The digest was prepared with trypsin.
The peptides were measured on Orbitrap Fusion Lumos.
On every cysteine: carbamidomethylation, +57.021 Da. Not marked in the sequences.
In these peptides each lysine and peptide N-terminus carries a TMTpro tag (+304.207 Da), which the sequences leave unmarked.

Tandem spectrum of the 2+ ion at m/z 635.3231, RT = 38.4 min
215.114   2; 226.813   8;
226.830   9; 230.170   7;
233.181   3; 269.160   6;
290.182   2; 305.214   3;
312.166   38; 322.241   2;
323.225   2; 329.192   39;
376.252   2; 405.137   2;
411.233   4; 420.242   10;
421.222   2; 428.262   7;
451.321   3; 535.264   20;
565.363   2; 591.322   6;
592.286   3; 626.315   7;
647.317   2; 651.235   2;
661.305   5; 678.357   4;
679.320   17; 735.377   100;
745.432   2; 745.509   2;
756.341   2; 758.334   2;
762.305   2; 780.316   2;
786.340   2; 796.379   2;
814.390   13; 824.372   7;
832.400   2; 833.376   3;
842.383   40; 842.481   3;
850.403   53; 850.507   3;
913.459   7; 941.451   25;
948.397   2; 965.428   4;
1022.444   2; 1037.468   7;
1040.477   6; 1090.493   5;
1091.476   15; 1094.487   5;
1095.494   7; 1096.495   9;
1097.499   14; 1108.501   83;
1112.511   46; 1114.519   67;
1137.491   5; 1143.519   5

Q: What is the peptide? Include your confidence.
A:
- DDGSYVPGR (99%)

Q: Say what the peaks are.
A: 329.19 = y3; 428.26 = y4; 591.32 = y5; 678.36 = y6; 735.38 = y7; 850.40 = y8; 420.24 = b1; 535.26 = b2; 592.29 = b3; 679.32 = b4; 842.38 = b5; 941.45 = b6; 215.11 = y2-NH3; 312.17 = y3-NH3; 411.23 = y4-NH3; 832.40 = y8-H2O; 833.38 = y8-NH3; 661.31 = b4-H2O; 824.37 = b5-H2O; 814.39 = a5; 913.46 = a6; 626.32 = prec-H2O++; 305.21 = tag ion